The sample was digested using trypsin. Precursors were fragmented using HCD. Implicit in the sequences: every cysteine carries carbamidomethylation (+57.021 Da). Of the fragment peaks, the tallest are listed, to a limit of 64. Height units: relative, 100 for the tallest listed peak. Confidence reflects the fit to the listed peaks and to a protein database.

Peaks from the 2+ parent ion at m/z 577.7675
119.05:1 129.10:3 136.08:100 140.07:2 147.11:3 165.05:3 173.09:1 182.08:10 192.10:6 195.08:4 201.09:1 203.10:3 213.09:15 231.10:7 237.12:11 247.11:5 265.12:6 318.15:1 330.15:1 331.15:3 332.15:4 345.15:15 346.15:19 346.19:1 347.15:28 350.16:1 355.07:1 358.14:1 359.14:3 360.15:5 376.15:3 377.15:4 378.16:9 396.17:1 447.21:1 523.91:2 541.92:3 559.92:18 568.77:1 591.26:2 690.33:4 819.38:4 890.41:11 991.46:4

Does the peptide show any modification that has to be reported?
Yes, namely deamidation on Q4.

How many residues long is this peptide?
Residues: 10.

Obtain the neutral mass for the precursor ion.
Evaluating 2 × (m/z − 1.00728) gives 1153.520 Da.

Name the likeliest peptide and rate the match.
YTAQ(+0.98)VDAEEK
Reliability: confident, 99%

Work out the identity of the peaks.
129.10: y1-H2O; 136.08: Imm-Y; 147.11: y1; 173.09: internal-TA; 201.09: internal-AQ(+0.98); 237.12: a2; 247.11: b2-H2O; 265.12: b2; 318.15: b3-H2O; 591.26: y5; 690.33: y6; 819.38: y7; 890.41: y8; 991.46: y9

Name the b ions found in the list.
b2.

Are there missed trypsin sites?
Missed sites: 0.